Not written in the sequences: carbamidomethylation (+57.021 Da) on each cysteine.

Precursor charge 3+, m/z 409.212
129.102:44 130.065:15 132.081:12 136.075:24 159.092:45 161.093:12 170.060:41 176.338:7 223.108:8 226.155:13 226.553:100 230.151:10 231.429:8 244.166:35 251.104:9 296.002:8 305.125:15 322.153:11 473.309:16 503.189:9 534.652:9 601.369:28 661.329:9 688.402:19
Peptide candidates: {"WYSTSGATKPK": 0.90}
Modifications: none
Chemical formula: C56H84N14O17
Matched intensity: 46%
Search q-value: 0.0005
Source protein: Ig-like domain (Group 3) (CBS1_04245, A0ABX5QRR5)
Order not shown by the fragments: W1-T4, G6-A7, T8-K9, P10-K11
Fragment annotation:
244.17 → y2
473.31 → y4
601.37 → y6
688.40 → y7
129.10 → y1-H2O
226.16 → y2-H2O
322.15 → a2
136.08 → immonium Y
159.09 → immonium W

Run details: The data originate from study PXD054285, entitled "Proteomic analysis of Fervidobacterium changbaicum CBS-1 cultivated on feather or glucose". Species: Fervidobacterium changbaicum. Conditions of this sample: strain: CBS-1; genome: CP026721. enzyme=trypsin. These spectra were measured on Orbitrap Exploris 480.